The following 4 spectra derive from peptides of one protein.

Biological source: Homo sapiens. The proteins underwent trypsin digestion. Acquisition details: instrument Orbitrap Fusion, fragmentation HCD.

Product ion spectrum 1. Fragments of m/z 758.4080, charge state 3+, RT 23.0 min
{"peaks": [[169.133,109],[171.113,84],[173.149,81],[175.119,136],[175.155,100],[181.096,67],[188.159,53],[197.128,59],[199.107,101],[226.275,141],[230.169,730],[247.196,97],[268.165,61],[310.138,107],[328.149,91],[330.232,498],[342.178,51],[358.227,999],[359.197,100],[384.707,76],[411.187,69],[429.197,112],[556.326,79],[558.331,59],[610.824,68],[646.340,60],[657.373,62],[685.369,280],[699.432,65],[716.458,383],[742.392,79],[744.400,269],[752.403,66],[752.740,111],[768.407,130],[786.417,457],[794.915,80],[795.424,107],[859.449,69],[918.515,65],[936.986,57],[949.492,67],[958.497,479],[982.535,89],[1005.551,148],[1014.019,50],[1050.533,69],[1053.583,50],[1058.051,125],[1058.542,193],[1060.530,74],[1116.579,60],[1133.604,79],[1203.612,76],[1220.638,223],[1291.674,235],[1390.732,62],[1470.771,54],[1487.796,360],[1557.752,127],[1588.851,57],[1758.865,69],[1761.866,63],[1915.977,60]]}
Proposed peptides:
1. (+229.16)-QPTETPVASQSSDK(+229.16)PSR - very high
Matched peaks: internal PV-CO at 169.133, internal VA at 171.113, y1 at 175.119, internal PT-H2O at 181.096, internal PV at 197.128, internal PT at 199.107, whole tag at 230.169, internal PVA at 268.165, internal PTE-H2O at 310.138, internal PTE at 328.149, a1 at 330.232, y3-NH3 at 342.178, b1 at 358.227, internal PTET at 429.197, b3 at 556.326, y9++ at 610.824, y10++ at 646.340, a4 at 657.373, b4 at 685.369, y4-NH3 at 699.432, y4 at 716.458, y12++ at 744.400, precursor-H2O+++ at 752.403, precursor-NH3+++ at 752.740, b5-H2O at 768.407, b5 at 786.417, y14++ at 859.449, y6 at 918.515, b14-NH3++ at 949.492, y16++ at 958.497, b7 at 982.535, y7 at 1005.551, b8 at 1053.583, y8-NH3 at 1116.579, y8 at 1133.604, y9-NH3 at 1203.612, y9 at 1220.638, y10 at 1291.674, y11 at 1390.732, y12-NH3 at 1470.771, y12 at 1487.796, b13 at 1557.752, y13 at 1588.851, y16 at 1915.977

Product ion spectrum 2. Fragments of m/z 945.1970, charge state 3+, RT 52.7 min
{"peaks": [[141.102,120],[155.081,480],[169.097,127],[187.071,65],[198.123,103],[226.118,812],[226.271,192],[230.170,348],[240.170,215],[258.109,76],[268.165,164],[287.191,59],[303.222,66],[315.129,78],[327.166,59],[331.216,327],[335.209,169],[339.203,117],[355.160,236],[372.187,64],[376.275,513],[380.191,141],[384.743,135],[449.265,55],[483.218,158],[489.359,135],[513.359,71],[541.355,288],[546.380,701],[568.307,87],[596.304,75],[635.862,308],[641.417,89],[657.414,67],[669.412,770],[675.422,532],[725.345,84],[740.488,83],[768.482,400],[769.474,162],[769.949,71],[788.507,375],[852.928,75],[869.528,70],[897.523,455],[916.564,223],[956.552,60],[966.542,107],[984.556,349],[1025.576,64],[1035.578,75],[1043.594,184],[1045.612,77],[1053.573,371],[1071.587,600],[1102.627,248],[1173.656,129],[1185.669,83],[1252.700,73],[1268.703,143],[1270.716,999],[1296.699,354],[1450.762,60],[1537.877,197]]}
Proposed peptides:
1. (+229.16)-TPIQVESSPQPGLPAGEQLEGLK(+229.16) - very high
Matched peaks: internal PA-CO at 141.102, internal PG at 155.081, internal PA at 169.097, internal GE at 187.071, internal PQ-CO at 198.123, internal PQ at 226.118, whole tag at 230.170, internal EQ at 258.109, internal PGL at 268.165, a1 at 303.222, internal GEQ at 315.129, b1 at 331.216, internal PIQ at 339.203, internal PAGE at 355.160, y1 at 376.275, internal PQPG at 380.191, internal PAGEQ at 483.218, y2 at 489.359, a3 at 513.359, b3 at 541.355, y3 at 546.380, internal PAGEQL at 596.304, y10++ at 635.862, a4 at 641.417, y4-H2O at 657.414, b4 at 669.412, y4 at 675.422, a5 at 740.488, b5 at 768.482, y5 at 788.507, a6 at 869.528, b6 at 897.523, y6 at 916.564, b7-H2O at 966.542, b7 at 984.556, a8 at 1043.594, y7 at 1045.612, b8-H2O at 1053.573, b8 at 1071.587, y8 at 1102.627, y9 at 1173.656, y10-H2O at 1252.700, a10 at 1268.703, y10 at 1270.716, b10 at 1296.699, b12 at 1450.762, y13 at 1537.877

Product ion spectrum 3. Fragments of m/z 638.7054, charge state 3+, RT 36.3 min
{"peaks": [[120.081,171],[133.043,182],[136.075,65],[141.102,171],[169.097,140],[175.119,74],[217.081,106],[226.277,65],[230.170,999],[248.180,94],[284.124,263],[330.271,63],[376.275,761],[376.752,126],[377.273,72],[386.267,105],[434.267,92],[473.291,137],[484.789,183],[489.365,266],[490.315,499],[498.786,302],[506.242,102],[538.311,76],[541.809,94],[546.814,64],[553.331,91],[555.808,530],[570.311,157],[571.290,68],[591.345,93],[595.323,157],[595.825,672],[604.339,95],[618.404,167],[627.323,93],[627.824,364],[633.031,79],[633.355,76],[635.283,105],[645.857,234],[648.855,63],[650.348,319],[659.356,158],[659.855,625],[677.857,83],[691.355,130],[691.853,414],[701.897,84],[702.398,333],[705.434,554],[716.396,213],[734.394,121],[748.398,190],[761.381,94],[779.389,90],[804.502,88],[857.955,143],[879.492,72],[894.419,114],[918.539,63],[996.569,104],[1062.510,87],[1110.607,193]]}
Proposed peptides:
1. (+229.16)-RPSPLSENVSELK(+229.16) - very high
Matched peaks: whole tag at 230.170, y1 at 376.275, b1 at 386.267, b6++ at 434.267, y2 at 489.365, b7++ at 498.786, b3-NH3 at 553.331, b8++ at 555.808, y3 at 618.404, precursor-NH3+++ at 633.031, b10++ at 648.855, y4 at 705.434, y11++ at 716.396, y5 at 804.502, y6 at 918.539, b7 at 996.569, b8 at 1110.607

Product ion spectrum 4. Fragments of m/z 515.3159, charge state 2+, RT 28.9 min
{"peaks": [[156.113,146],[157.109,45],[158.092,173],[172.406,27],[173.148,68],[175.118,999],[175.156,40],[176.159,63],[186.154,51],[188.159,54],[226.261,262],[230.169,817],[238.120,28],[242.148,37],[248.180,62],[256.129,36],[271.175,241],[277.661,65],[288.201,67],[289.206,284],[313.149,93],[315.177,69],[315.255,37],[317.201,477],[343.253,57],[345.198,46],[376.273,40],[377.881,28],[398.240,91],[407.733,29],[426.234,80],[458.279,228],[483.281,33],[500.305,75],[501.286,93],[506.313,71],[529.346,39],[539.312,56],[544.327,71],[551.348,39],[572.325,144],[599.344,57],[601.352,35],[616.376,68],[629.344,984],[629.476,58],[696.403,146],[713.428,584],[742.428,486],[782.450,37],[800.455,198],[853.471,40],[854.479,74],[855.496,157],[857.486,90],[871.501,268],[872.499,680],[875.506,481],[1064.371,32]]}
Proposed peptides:
1. (+229.16)-SPSAGILR - very high
Matched peaks: y1-H2O at 157.109, y1-NH3 at 158.092, y1 at 175.118, whole tag at 230.169, internal PSA-H2O at 238.120, internal AGI at 242.148, internal PSA at 256.129, y2-NH3 at 271.175, y2 at 288.201, a1 at 289.206, internal PSAG at 313.149, b1 at 317.201, internal PSAGI at 426.234, b3 at 501.286, precursor-H2O++ at 506.313, y5 at 529.346, a4 at 544.327, b4 at 572.325, y6-NH3 at 599.344, a5 at 601.352, y6 at 616.376, b5 at 629.344, y7-NH3 at 696.403, y7 at 713.428, b6 at 742.428

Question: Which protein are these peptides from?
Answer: Cell division cycle-associated protein 3 (CDCA3, Q99618).

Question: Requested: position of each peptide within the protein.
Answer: SPSAGILR (29-36), TPIQVESSPQPGLPAGEQLEGLK (37-59), QPTETPVASQSSDKPSR (157-173), RPSPLSENVSELK (220-232).

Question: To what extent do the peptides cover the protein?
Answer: Coverage by residue: 61 of 268 (23%).